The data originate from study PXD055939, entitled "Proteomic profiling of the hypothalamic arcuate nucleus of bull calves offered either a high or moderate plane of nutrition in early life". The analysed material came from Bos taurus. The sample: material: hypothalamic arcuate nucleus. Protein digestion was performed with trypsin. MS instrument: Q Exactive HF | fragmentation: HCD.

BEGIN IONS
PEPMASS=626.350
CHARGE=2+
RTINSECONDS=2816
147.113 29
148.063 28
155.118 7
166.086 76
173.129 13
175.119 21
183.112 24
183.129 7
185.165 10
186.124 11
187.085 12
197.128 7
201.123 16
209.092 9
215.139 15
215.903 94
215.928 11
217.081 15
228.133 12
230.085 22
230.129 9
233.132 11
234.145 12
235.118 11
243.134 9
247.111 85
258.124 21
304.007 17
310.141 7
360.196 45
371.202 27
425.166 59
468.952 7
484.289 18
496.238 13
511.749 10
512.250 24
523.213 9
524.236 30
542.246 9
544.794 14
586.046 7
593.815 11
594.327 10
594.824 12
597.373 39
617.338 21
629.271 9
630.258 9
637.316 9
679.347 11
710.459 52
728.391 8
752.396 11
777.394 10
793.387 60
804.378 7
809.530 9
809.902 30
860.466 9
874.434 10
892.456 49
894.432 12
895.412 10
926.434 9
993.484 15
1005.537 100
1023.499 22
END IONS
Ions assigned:
y1 147.11
b2-H2O 209.09
y2 234.15
b3-H2O 310.14
y3 371.20
b4-H2O 425.17
y4 484.29
b5-H2O 524.24
b5 542.25
y5 597.37
precursor-H2O++ 617.34
b6-H2O 637.32
y6 710.46
y7 809.53
Putative peptide: EPTDVIIIHSK, 0.99
Modifications: none | Calculated mass: 1250.6871 Da | Bond coverage: 7 of 10